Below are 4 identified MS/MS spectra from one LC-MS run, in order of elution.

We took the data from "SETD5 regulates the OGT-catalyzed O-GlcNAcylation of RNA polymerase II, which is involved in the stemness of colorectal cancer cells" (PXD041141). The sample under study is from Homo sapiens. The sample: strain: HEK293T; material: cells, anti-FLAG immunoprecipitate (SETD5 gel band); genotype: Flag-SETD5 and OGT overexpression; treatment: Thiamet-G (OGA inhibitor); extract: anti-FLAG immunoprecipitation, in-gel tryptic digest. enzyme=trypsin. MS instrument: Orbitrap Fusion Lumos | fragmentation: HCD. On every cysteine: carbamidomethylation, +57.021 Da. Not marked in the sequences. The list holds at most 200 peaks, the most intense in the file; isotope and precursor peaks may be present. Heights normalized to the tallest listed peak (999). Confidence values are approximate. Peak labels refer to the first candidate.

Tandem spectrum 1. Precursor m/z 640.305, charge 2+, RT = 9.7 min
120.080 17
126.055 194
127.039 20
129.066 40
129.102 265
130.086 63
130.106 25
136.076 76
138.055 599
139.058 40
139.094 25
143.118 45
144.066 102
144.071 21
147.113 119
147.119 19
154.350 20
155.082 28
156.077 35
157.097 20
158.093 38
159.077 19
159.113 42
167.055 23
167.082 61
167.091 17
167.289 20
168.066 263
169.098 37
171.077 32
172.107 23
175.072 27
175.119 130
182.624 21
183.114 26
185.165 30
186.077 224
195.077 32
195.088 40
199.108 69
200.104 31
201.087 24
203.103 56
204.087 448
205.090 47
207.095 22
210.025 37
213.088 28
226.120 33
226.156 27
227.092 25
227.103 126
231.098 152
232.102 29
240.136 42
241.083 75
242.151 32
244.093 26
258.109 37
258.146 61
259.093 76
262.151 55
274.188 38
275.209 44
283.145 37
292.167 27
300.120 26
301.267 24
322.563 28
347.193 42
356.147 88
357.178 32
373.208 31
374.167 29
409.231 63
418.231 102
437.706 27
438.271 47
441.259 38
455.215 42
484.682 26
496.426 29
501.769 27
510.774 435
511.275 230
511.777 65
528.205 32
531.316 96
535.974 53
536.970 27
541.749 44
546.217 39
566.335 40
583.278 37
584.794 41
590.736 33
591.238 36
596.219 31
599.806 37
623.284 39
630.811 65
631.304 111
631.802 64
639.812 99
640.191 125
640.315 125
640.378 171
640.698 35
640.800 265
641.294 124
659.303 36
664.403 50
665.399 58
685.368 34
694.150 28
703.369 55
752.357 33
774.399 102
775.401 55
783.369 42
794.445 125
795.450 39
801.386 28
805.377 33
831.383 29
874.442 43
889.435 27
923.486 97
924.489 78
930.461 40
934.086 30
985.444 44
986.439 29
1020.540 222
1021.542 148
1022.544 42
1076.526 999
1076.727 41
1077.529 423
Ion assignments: 129.066 [internal-AG]; 129.102 [y1-H2O]; 130.086 [y1-NH3]; 130.106 [y1-H2O+i]; 138.055 [HexNAc fragment oxonium]; 139.058 [HexNAc fragment oxonium+i]; 144.066 [HexNAc fragment oxonium]; 147.113 [y1]; 168.066 [HexNAc-2H2O oxonium]; 172.107 [internal-QA-CO]; 175.072 [b2]; 186.077 [HexNAc-H2O oxonium]; 200.104 [internal-QA]; 201.087 [internal-AE]; 204.087 [HexNAc oxonium]; 205.090 [HexNAc oxonium+i]; 244.093 [internal-AGD]; 258.146 [y2-H2O]; 347.193 [y3]; 357.178 [internal-AGDI]; 374.167 [b4]; 418.231 [y4]; 528.205 [b6-H2O]; 531.316 [y5]; 546.217 [b6]; 631.304 [a7]; 659.303 [b7]; 703.369 [y7]; 774.399 [y8]; 775.401 [y8+i]; 783.369 [b9-H2O]; 1076.526 [Y0]; 1077.529 [Y0+i]
Candidate sequences: {"SSQAGDIAAEK and O-linked sugar of composition HexNAc1 (+203.079 Da), position not fixed by the fragments": "highly likely"}
Measured neutral mass: 1278.595 Da

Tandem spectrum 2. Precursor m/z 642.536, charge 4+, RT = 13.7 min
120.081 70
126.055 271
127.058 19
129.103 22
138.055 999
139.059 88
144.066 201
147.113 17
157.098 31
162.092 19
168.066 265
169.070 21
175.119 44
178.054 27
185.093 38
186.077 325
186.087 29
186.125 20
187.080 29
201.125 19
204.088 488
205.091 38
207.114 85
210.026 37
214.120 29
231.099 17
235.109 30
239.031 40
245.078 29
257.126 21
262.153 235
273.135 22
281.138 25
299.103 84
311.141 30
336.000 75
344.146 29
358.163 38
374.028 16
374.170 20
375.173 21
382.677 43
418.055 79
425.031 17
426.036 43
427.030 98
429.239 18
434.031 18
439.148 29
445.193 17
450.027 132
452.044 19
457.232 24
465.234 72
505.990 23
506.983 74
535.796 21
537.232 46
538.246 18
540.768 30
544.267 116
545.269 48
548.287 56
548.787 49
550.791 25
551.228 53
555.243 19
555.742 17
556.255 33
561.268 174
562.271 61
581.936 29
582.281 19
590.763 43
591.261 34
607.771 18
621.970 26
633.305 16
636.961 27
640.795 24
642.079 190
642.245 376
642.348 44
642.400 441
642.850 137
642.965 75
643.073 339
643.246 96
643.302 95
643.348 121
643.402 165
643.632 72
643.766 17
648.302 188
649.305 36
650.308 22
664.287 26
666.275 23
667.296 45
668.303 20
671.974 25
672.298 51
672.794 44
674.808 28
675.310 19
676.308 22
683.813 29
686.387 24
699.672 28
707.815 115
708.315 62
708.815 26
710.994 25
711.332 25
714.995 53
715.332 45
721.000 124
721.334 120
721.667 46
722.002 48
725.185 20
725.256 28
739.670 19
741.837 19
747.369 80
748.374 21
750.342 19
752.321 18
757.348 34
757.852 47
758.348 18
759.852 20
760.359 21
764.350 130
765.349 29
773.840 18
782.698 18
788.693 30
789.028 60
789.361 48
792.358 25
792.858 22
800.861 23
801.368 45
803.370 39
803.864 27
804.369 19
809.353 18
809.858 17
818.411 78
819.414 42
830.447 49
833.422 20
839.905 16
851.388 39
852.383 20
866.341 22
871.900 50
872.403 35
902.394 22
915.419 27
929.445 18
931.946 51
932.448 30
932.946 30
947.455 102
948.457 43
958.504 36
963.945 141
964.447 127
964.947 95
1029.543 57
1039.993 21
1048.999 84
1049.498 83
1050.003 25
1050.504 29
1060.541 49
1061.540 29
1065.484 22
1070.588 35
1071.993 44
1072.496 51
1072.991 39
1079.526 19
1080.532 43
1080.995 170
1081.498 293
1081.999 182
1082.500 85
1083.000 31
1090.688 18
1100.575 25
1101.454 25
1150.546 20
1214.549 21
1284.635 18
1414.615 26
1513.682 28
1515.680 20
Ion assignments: 120.081 [imm F]; 138.055 [HexNAc fragment oxonium]; 139.059 [HexNAc fragment oxonium+i]; 144.066 [HexNAc fragment oxonium]; 157.098 [internal-SP-CO]; 168.066 [HexNAc-2H2O oxonium]; 169.070 [HexNAc-2H2O oxonium+i]; 175.119 [y1]; 185.093 [internal-SP]; 186.077 [HexNAc-H2O oxonium]; 187.080 [HexNAc-H2O oxonium+i]; 204.088 [HexNAc oxonium]; 205.091 [HexNAc oxonium+i]; 207.114 [a2]; 235.109 [b2]; 262.153 [y2]; 281.138 [y5(2+)]; 551.228 [b10(2+)]; 556.255 [b5]; 561.268 [y5]; 562.271 [y5+i]; 648.302 [y6]; 649.305 [y6+i]; 650.308 [y6+2i]; 671.974 [y19(3+)]; 672.298 [b12(2+)]; 672.794 [b12(2+)+i]; 707.815 [b13(2+)]; 708.315 [b13(2+)+i]; 708.815 [b13(2+)+2i]; 721.000 [Y0(3+)]; 721.334 [Y0(3+)+i]; 721.667 [Y0(3+)+2i]; 722.002 [Y0(3+)+3i]; 747.369 [y7]; 748.374 [y7+i]; 757.348 [b14(2+)]; 757.852 [b14(2+)+i]; 758.348 [b14(2+)+2i]; 788.693 [Y1(3+)]; 789.028 [Y1(3+)+i]; 789.361 [Y1(3+)+2i]; 800.861 [b15(2+)]; 801.368 [y8-NH3]; 803.370 [y15(2+)]; 818.411 [y8]; 819.414 [y8+i]; 839.905 [y16-CH4SO(2+)]; 871.900 [y16(2+)]; 872.403 [y16(2+)+i]; 915.419 [y17(2+)]; 931.946 [y18-CH4SO(2+)]; 932.448 [y18-CH4SO(2+)+i]; 932.946 [y18-CH4SO(2+)+2i]; 947.455 [y9]; 948.457 [y9+i]; 963.945 [y18(2+)]; 964.447 [y18(2+)+i]; 964.947 [y18(2+)+2i]; 1060.541 [y10]; 1061.540 [y10+i]; 1080.995 [Y0(2+)]; 1081.498 [Y0(2+)+i]; 1081.999 [Y0(2+)+2i]; 1082.500 [Y0(2+)+3i]; 1101.454 [b10]; 1150.546 [b11-CH4SO]; 1414.615 [b13]; 1513.682 [b14]
Candidate sequences: {"FSPSHSSM[+15.9949]SHLEAVSPSDSR, carrying O-linked sugar of composition HexNAc2 (+406.159 Da) at an undetermined site": "highly likely"}
Measured neutral mass: 2566.115 Da

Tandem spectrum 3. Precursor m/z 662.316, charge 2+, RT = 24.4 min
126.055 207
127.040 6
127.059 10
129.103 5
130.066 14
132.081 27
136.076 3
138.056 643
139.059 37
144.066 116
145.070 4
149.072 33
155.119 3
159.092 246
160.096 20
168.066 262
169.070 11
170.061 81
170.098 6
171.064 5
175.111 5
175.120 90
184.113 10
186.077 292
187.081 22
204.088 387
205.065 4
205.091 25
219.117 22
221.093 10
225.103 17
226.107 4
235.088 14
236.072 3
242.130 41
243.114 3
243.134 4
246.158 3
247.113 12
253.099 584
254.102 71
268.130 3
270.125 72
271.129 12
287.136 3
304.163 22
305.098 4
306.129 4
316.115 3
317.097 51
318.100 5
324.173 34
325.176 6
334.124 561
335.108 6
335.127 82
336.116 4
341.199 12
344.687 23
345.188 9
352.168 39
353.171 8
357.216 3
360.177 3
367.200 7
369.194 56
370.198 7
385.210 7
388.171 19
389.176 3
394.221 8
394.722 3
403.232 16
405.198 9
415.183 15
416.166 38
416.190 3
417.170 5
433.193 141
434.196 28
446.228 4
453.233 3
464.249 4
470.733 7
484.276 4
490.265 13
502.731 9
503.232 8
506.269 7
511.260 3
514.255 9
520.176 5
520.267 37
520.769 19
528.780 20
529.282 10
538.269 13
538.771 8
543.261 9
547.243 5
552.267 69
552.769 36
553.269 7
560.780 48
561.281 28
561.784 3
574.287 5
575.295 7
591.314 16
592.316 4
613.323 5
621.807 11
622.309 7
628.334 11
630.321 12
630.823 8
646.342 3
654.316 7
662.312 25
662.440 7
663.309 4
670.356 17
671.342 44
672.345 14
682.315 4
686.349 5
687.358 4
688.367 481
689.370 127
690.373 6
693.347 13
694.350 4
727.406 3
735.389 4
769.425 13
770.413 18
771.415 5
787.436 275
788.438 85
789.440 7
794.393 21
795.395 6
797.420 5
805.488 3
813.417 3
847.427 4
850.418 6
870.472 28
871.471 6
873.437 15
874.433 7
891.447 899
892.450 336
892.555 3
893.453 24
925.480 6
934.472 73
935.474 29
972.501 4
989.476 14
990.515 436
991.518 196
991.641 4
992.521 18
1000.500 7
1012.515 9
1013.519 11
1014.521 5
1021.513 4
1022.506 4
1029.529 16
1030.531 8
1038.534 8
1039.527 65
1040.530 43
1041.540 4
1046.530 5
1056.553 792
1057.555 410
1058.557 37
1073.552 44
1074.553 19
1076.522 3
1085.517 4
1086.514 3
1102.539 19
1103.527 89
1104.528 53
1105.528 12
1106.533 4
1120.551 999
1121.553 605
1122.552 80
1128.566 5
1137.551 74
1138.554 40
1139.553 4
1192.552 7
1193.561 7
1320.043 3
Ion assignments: 138.056 [HexNAc fragment oxonium]; 139.059 [HexNAc fragment oxonium+i]; 144.066 [HexNAc fragment oxonium]; 145.070 [HexNAc fragment oxonium+i]; 159.092 [imm W]; 160.096 [imm W+i]; 168.066 [HexNAc-2H2O oxonium]; 169.070 [HexNAc-2H2O oxonium+i]; 175.120 [y1]; 186.077 [HexNAc-H2O oxonium]; 187.081 [HexNAc-H2O oxonium+i]; 204.088 [HexNAc oxonium]; 205.091 [HexNAc oxonium+i]; 219.117 [internal-M[+15.9949]V-CO]; 247.113 [internal-M[+15.9949]V]; 270.125 [b2-CH4SO]; 271.129 [b2-CH4SO+i]; 304.163 [y2]; 334.124 [b2]; 335.127 [b2+i]; 344.687 [y6(2+)]; 345.188 [y6(2+)+i]; 369.194 [b3-CH4SO]; 370.198 [b3-CH4SO+i]; 385.210 [internal-VPTS]; 403.232 [y3]; 415.183 [b3-H2O]; 416.190 [b3-H2O+i]; 433.193 [b3]; 434.196 [b3+i]; 490.265 [y4]; 514.255 [internal-PTSVE]; 560.780 [Y0(2+)]; 561.281 [Y0(2+)+i]; 561.784 [Y0(2+)+2i]; 591.314 [y5]; 592.316 [y5+i]; 630.321 [precursor-CH4SO(2+)]; 630.823 [precursor-CH4SO(2+)+i]; 670.356 [y6-H2O]; 671.342 [y6-NH3]; 672.345 [y6-NH3+i]; 688.367 [y6]; 689.370 [y6+i]; 690.373 [y6+2i]; 769.425 [y7-H2O]; 770.413 [y7-NH3]; 771.415 [y7-NH3+i]; 787.436 [y7]; 788.438 [y7+i]; 789.440 [y7+2i]; 870.472 [y8-CH4SO]; 871.471 [y8-CH4SO+i]; 934.472 [y8]; 935.474 [y8+i]; 1120.551 [Y0]; 1121.553 [Y0+i]; 1122.552 [Y0+2i]
Candidate sequences: {"WM[+15.9949]VPTSVER with O-linked sugar of composition HexNAc1 (+203.079 Da); the site is not settled": "highly likely"}
Measured neutral mass: 1322.617 Da

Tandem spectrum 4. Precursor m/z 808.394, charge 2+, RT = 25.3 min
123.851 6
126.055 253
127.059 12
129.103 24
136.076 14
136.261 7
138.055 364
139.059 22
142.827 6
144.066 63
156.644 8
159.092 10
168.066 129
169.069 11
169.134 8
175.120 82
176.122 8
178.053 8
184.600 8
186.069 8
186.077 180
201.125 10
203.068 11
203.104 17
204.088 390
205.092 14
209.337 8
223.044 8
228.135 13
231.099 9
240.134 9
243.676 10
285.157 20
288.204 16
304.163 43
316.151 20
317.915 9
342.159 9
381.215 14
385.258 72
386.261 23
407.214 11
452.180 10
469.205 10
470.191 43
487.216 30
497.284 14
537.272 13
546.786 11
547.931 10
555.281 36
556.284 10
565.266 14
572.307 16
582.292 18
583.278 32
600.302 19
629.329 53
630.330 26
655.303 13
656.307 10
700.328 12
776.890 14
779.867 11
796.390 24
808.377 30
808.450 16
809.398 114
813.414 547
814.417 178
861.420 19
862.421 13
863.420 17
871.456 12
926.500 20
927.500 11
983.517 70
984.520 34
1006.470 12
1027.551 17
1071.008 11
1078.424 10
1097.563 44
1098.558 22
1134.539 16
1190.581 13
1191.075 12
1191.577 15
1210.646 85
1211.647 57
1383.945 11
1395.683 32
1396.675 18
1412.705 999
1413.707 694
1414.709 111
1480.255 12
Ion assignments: 138.055 [HexNAc fragment oxonium]; 139.059 [HexNAc fragment oxonium+i]; 144.066 [HexNAc fragment oxonium]; 168.066 [HexNAc-2H2O oxonium]; 169.069 [HexNAc-2H2O oxonium+i]; 175.120 [y1]; 176.122 [y1+i]; 186.077 [HexNAc-H2O oxonium]; 203.068 [b2]; 204.088 [HexNAc oxonium]; 205.092 [HexNAc oxonium+i]; 228.135 [internal-LN]; 285.157 [internal-LNG]; 304.163 [y2]; 316.151 [b3]; 381.215 [internal-PSPV]; 407.214 [y7(2+)]; 470.191 [b5-NH3]; 487.216 [b5]; 572.307 [a6]; 582.292 [b6-H2O]; 583.278 [b6-NH3]; 600.302 [b6]; 629.329 [y5]; 630.330 [y5+i]; 796.390 [y7-NH3]; 813.414 [y7]; 814.417 [y7+i]; 926.500 [y8]; 927.500 [y8+i]; 983.517 [y9]; 984.520 [y9+i]; 1097.563 [y10]; 1098.558 [y10+i]; 1210.646 [y11]; 1211.647 [y11+i]; 1412.705 [Y0]; 1413.707 [Y0+i]; 1414.709 [Y0+2i]
Candidate sequences: {"SDLNGLPSPVEER with O-linked sugar of composition HexNAc1 (+203.079 Da) (unlocalised)": "highly likely"}
Measured neutral mass: 1614.773 Da